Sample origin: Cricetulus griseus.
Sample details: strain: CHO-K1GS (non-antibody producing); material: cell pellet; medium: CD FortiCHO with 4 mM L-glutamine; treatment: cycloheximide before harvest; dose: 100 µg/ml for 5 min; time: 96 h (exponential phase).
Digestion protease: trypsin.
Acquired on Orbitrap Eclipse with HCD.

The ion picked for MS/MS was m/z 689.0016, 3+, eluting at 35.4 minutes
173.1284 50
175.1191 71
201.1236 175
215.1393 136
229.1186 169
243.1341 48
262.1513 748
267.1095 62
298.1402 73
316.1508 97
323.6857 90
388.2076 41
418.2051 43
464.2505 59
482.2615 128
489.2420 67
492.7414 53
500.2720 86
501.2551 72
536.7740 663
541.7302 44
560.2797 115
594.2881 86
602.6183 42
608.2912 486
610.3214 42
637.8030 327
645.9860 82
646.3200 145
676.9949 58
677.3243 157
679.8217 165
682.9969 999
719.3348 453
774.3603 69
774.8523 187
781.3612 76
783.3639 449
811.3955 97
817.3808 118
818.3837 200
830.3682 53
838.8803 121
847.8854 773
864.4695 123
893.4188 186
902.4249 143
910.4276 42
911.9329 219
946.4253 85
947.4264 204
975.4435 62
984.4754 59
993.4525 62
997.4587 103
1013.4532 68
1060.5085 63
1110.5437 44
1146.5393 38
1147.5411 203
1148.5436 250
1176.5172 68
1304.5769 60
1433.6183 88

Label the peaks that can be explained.
precursor-H2O+++: 682.9969
y14++: 847.8854
y2: 262.1513
y9++: 536.7740
y15+++: 608.2912
y12++: 719.3348
y13++: 783.3639
y11++: 637.8030
y15++: 911.9329
y13-NH3++: 774.8523
b15-H2O++: 893.4188
y16+++ isotope: 646.3200
b15++: 902.4249
a2: 215.1393
b4-H2O: 482.2615
y14-H2O++: 838.8803
y5++: 323.6857
b4: 500.2720
y10++: 594.2881
y16+++: 645.9860
int. APE: 298.1402
y8++: 501.2551
y1: 175.1191
b6-NH3: 774.3603
b8: 993.4525
b8-H2O: 975.4435
y8-NH3: 984.4754
y8-NH3++: 492.7414
b2: 243.1341
b5-H2O: 610.3214
y6++: 388.2076

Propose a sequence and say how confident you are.
ELKEQYSDAPEEIRDSR
Confidence in the match: 0.99
Probable second peptide in the scan: VESLEQEAANER, 2+, precursor 687.83. Ions: b2 229.1186, b3 316.1508, y3 418.2051, y4 489.2420, y5 560.2797, y7 817.3808, y8 946.4253, y10 1146.5393